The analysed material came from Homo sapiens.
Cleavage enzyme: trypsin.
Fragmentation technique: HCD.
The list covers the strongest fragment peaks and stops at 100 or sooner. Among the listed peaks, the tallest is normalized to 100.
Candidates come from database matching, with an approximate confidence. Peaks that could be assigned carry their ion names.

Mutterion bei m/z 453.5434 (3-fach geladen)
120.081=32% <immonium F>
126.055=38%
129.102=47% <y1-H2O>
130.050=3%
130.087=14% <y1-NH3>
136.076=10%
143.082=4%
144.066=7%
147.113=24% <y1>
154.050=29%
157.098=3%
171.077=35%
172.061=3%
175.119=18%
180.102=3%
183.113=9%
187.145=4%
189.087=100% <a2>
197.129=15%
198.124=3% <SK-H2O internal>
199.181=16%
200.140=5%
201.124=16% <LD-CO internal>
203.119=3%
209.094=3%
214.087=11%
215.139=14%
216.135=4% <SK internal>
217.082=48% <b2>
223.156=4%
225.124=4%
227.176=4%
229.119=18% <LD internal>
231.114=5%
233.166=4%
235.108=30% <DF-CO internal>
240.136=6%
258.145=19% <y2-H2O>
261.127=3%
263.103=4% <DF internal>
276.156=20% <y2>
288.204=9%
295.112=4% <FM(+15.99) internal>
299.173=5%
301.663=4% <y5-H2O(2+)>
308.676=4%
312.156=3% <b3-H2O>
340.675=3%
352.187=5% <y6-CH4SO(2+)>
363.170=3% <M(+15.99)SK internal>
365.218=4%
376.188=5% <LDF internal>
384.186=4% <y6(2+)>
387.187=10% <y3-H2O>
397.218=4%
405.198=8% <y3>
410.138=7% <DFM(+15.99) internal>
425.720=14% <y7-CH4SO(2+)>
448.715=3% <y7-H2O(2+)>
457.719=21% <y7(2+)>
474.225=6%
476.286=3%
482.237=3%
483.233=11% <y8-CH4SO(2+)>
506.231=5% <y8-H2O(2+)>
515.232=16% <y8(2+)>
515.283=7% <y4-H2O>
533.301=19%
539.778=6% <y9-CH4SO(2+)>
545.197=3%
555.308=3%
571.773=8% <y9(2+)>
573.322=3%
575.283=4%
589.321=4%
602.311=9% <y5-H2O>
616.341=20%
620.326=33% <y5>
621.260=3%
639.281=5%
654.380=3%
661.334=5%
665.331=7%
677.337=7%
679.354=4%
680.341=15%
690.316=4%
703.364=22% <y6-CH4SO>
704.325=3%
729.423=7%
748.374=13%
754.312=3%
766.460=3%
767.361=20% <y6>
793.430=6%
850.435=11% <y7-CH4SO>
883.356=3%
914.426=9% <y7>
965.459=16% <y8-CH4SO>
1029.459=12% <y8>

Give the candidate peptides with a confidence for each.
SELDFM(+15.99)SKEEK
Conf.: secure, 99%

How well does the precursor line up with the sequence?
Calc. m/z 453.5430, error +0.9 ppm.

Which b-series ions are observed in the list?
b2.

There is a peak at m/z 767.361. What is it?
The annotation at m/z 767.361 is y6, which stands for the last 6 residues (MSKEEK), charge 1+.